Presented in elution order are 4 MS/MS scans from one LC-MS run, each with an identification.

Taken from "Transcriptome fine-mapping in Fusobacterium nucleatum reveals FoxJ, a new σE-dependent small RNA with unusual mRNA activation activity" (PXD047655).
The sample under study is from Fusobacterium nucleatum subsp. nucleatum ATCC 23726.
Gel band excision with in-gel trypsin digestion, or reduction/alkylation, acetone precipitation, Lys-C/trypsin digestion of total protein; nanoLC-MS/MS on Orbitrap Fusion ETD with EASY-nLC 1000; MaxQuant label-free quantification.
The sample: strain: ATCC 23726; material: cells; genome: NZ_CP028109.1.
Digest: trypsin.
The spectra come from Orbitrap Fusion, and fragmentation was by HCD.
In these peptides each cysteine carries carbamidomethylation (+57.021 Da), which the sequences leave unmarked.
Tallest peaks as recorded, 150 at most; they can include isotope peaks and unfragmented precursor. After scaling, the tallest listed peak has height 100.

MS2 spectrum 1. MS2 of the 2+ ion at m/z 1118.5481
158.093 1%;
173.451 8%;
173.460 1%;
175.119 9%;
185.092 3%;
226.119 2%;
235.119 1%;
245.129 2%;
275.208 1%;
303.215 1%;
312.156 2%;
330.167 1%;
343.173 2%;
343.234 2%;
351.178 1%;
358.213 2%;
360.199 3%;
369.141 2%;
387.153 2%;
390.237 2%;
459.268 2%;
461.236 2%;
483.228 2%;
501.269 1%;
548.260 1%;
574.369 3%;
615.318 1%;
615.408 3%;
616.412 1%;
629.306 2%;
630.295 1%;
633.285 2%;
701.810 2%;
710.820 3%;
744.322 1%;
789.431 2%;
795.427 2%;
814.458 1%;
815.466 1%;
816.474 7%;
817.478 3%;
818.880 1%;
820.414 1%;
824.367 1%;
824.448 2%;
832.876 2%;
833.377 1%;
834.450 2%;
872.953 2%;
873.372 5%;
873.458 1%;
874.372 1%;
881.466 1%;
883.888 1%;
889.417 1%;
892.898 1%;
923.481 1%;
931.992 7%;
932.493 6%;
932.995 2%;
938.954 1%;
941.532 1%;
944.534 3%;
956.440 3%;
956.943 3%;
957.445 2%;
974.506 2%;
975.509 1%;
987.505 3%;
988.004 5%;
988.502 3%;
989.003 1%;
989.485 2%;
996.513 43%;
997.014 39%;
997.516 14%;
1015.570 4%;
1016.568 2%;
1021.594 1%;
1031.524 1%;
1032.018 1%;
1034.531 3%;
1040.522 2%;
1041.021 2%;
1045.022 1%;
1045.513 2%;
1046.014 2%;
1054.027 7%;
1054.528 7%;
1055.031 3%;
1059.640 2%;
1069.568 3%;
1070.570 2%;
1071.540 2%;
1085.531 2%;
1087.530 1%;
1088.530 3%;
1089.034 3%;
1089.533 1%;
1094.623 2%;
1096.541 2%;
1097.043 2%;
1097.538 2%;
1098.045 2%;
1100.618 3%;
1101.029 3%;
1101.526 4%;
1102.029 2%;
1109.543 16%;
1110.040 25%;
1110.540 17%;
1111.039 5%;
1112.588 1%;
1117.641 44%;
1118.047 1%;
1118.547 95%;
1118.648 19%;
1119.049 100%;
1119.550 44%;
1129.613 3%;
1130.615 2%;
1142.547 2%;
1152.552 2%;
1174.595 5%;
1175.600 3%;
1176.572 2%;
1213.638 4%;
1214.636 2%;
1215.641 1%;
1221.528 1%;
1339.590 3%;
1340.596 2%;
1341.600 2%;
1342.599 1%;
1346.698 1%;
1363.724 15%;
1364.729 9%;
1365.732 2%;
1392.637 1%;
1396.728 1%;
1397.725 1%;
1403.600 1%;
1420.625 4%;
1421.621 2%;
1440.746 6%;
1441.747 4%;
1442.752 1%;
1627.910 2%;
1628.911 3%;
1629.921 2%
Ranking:
1. EN[Deamidated]ETNAGRPHNAQPFLVGGAR (firm, 99%)
Elemental formula: C94H146N32O32
Calculated monoisotopic mass: 2235.0781 Da
Precursor mass error: +1.6 ppm
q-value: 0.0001
Species: Fusobacterium nucleatum
Measured neutral mass: 2235.082 Da
Ion assignments: 158.09 y1-NH3, 175.12 y1, 226.12 internal-QP, 235.12 internal-PH, 245.13 internal-PF, 343.17 y4-NH3, 358.21 internal-PFL, 360.20 y4, 459.27 y5, 548.26 internal-PHNAQ, 701.81 b13-H2O^2, 710.82 b13^2, 816.47 y8, 817.48 y8 13C, 824.37 b15-NH3^2, 824.45 y16^2, 832.88 b15^2, 833.38 b15^2 13C, 872.95 y17-NH3^2, 873.37 b8, 873.46 y17-NH3^2 13C, 874.37 b8 13C, 881.47 y17^2, 889.42 b16^2, 923.48 y18-NH3^2, 931.99 y18^2, 932.49 y18^2 13C, 933.00 y18^2 13C2, 938.95 b17^2, 944.53 y9, 987.51 y19-H2O^2, 988.00 y19-NH3^2, 988.50 y19-NH3^2 13C, 989.00 y19-NH3^2 13C2, 996.51 y19^2, 997.01 y19^2 13C, 997.52 y19^2 13C2, 1015.57 y10, 1016.57 y10 13C, 1045.02 y20-H2O^2, 1045.51 y20-NH3^2, 1046.01 y20-NH3^2 13C, 1054.03 y20^2, 1054.53 y20^2 13C, 1055.03 y20^2 13C2, 1109.54 precursor-H2O^2, 1110.04 precursor-NH3^2, 1110.54 precursor-NH3^2 13C, 1111.04 precursor-NH3^2 13C2, 1112.59 y11-NH3, 1118.55 precursor^2, 1119.05 precursor^2 13C, 1119.55 precursor^2 13C2, 1129.61 y11, 1130.62 y11 13C, 1221.53 b11, 1346.70 y13-NH3, 1363.72 y13, 1364.73 y13 13C, 1365.73 y13 13C2, 1392.64 a13, 1403.60 b13-NH3, 1420.63 b13, 1421.62 b13 13C

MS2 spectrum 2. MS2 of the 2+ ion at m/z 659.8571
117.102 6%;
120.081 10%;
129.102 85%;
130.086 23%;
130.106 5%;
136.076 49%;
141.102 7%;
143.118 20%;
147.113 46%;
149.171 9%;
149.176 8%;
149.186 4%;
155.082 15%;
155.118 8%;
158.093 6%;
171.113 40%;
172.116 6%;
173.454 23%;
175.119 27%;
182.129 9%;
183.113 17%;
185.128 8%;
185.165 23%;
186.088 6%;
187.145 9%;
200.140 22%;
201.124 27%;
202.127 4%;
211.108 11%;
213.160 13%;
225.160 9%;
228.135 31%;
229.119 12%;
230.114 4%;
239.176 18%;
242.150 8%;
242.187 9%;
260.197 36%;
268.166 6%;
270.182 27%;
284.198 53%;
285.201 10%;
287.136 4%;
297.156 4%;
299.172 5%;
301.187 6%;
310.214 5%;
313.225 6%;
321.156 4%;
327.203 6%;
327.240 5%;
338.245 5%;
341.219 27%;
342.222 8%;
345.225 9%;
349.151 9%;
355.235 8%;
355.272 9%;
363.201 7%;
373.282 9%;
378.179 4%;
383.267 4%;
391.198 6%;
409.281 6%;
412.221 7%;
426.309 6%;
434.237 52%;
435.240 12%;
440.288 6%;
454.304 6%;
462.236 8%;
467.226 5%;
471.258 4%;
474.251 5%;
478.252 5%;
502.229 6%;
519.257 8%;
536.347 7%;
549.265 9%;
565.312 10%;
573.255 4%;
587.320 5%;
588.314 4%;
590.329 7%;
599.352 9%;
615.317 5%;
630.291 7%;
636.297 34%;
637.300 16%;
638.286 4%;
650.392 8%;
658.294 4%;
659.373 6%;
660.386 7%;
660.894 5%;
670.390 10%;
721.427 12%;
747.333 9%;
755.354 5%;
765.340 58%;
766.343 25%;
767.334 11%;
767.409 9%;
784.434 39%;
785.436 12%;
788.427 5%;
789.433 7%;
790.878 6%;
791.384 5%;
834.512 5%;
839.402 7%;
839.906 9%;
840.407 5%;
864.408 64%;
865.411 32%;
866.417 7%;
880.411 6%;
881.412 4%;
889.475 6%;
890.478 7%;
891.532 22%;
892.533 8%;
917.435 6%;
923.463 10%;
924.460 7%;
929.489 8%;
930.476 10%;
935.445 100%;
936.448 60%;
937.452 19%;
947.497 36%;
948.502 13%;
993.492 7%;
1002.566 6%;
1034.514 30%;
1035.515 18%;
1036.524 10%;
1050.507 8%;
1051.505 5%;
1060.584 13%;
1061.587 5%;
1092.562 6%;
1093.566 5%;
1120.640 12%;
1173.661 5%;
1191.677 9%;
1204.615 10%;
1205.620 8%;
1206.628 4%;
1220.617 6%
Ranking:
1. IGLVAVESDASTR with an M+1 precursor (firm, 99%)
Elemental formula: C55H96N16O21
Calculated monoisotopic mass: 1316.6936 Da
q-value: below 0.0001
Species: Fusobacterium nucleatum
Measured neutral mass: 1317.700 Da (M+1 peak)
Ion assignments: 143.12 a2, 158.09 y1-NH3, 171.11 b2, 172.12 b2 13C, 175.12 y1, 270.18 internal-GLV, 284.20 b3, 285.20 b3 13C, 341.22 internal-GLVA, 342.22 internal-GLVA 13C, 355.27 a4, 363.20 y3, 383.27 b4, 426.31 a5, 434.24 y4, 435.24 y4 13C, 454.30 b5, 549.27 y5, 636.30 y6, 637.30 y6 13C, 747.33 y7-H2O, 765.34 y7, 766.34 y7 13C, 864.41 y8, 865.41 y8 13C, 866.42 y8 13C2, 917.44 y9-H2O, 935.45 y9, 936.45 y9 13C, 937.45 y9 13C2, 1034.51 y10, 1035.52 y10 13C, 1036.52 y10 13C2, 1204.62 y12, 1205.62 y12 13C, 1206.63 y12 13C2

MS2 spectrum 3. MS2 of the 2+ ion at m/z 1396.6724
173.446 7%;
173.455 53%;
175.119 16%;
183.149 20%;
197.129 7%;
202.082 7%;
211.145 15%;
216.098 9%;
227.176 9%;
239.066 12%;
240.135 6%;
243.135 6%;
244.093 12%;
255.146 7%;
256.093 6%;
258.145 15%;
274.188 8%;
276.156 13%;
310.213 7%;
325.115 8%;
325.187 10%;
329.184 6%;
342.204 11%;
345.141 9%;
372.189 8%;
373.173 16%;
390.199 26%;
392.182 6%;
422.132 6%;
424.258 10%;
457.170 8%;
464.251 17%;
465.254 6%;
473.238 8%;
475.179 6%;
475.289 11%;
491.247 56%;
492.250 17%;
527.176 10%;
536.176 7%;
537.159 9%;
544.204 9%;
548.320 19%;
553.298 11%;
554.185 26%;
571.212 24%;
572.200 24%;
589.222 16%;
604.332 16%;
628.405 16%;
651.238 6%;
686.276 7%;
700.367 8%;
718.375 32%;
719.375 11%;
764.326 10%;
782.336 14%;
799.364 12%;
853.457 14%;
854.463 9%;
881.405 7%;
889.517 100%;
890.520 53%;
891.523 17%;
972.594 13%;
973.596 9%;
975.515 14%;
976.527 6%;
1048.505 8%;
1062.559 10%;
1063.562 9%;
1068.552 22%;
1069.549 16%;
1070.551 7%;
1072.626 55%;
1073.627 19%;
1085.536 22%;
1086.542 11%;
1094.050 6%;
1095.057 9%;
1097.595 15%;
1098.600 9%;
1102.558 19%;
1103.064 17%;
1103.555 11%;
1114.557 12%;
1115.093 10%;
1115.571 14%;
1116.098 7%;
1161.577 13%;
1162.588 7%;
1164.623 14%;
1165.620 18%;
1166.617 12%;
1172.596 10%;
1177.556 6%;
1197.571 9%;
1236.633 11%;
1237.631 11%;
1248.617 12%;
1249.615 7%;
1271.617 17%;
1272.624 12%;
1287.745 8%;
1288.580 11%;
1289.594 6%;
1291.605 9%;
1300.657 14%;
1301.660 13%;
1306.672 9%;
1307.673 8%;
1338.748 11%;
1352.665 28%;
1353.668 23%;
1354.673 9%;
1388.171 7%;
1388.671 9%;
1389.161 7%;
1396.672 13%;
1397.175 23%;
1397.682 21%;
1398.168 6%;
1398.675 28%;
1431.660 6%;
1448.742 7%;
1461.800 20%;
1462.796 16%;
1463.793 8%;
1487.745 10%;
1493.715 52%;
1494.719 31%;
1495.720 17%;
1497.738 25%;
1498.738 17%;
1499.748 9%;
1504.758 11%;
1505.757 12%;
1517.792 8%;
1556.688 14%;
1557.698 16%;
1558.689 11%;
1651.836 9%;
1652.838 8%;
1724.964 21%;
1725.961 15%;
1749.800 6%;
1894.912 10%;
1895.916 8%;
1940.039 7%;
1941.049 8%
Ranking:
1. EGSSNNPIVNEFGGK[Methyl]SGEGTVNITNEK (good, 85%)
Elemental formula: C116H186N34O46
Calculated monoisotopic mass: 2791.3260 Da
Precursor mass error: +1.5 ppm
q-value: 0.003
Species: Fusobacterium nucleatum
Measured neutral mass: 2791.330 Da
Ion assignments: 244.09 internal-GEG, 256.09 b3-H2O, 258.15 y2-H2O, 276.16 y2, 310.21 internal-PIV, 325.19 internal-NPI, 329.18 internal-NIT, 345.14 internal-TNE, 372.19 y3-H2O, 373.17 y3-NH3, 390.20 y3, 424.26 internal-NPIV, 457.17 b5-H2O, 473.24 y4-H2O, 475.18 b5, 491.25 y4, 492.25 y4 13C, 553.30 internal-PIVNE, 571.21 b6-H2O, 572.20 b6-NH3, 589.22 b6, 604.33 y5, 686.28 b7, 700.37 y6-H2O, 718.38 y6, 719.38 y6 13C, 782.34 b8-NH3, 799.36 b8, 881.41 b9-NH3, 975.52 y9, 976.53 y9 13C, 1094.05 y21-NH3^2, 1102.56 y21^2, 1103.06 y21^2 13C, 1161.58 y11, 1162.59 y11 13C, 1248.62 y12, 1249.62 y12 13C, 1288.58 b12, 1289.59 b12 13C, 1388.17 precursor-NH3^2, 1388.67 precursor-NH3^2 13C, 1396.67 precursor^2, 1397.18 precursor^2 13C, 1397.68 precursor^2 13C2, 1487.75 y15-NH3, 1504.76 y15, 1505.76 y15 13C, 1651.84 y16, 1652.84 y16 13C, 1894.91 y18, 1895.92 y18 13C

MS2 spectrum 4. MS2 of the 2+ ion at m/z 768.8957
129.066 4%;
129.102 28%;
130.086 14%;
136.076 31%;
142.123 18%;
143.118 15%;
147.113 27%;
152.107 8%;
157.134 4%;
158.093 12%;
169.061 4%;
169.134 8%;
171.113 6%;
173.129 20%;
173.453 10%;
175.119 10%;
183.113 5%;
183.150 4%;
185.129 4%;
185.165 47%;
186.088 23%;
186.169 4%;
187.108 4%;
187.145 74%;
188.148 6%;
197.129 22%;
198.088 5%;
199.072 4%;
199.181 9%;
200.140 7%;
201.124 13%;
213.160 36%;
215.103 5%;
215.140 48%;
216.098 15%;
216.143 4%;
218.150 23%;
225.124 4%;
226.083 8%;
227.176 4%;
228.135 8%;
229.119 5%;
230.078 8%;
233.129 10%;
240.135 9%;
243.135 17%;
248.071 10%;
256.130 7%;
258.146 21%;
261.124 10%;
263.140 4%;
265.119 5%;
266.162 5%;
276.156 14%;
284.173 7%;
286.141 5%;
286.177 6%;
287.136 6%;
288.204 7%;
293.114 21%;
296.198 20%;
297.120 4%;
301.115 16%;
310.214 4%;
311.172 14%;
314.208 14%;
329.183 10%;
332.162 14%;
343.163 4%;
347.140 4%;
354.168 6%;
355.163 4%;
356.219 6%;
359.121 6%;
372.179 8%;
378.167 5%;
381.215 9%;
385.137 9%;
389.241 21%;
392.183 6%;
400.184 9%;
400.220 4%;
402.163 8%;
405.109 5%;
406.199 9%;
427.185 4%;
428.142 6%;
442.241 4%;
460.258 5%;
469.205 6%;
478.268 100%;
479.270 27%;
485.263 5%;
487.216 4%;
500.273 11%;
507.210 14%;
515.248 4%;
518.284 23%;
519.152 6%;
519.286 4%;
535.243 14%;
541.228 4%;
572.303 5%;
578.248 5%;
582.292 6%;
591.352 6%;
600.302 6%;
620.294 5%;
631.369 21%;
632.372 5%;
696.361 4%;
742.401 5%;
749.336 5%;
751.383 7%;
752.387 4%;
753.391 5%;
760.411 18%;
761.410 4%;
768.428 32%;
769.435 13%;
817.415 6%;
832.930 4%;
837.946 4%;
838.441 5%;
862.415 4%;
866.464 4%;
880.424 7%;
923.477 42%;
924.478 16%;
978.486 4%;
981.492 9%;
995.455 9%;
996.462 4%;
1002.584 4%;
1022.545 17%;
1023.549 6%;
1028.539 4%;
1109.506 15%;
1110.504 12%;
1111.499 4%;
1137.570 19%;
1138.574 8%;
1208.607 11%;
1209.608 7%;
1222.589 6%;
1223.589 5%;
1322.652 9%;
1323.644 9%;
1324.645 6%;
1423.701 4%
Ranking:
1. LTNADVYEIELEK (firm, 99%)
Elemental formula: C68H109N15O25
Calculated monoisotopic mass: 1535.7719 Da
Precursor mass error: +3.2 ppm
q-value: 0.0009
Species: Fusobacterium nucleatum
Measured neutral mass: 1535.777 Da
Ion assignments: 129.10 y1-H2O, 130.09 y1-NH3, 136.08 imm(Y), 147.11 y1, 187.15 a2, 188.15 a2 13C, 197.13 b2-H2O, 215.14 b2, 216.14 b2 13C, 258.15 y2-H2O, 276.16 y2, 286.14 internal-ADV, 287.14 internal-TNA, 301.12 internal-NAD, 311.17 b3-H2O, 329.18 b3, 354.17 internal-EIE-H2O, 356.22 internal-IEL, 372.18 internal-EIE, 378.17 internal-DVY, 389.24 y3, 392.18 internal-VYE, 400.18 internal-NADV, 400.22 b4, 402.16 internal-TNAD, 406.20 internal-YEI, 485.26 internal-EIEL, 500.27 y4-H2O, 507.21 internal-DVYE, 515.25 b5, 518.28 y4, 519.29 y4 13C, 535.24 internal-YEIE, 631.37 y5, 632.37 y5 13C, 742.40 y6-H2O, 760.41 y6, 761.41 y6 13C, 923.48 y7, 924.48 y7 13C, 1022.55 y8, 1023.55 y8 13C, 1137.57 y9, 1138.57 y9 13C, 1208.61 y10, 1209.61 y10 13C, 1322.65 y11, 1323.64 y11 13C, 1324.65 y11 13C2, 1423.70 y12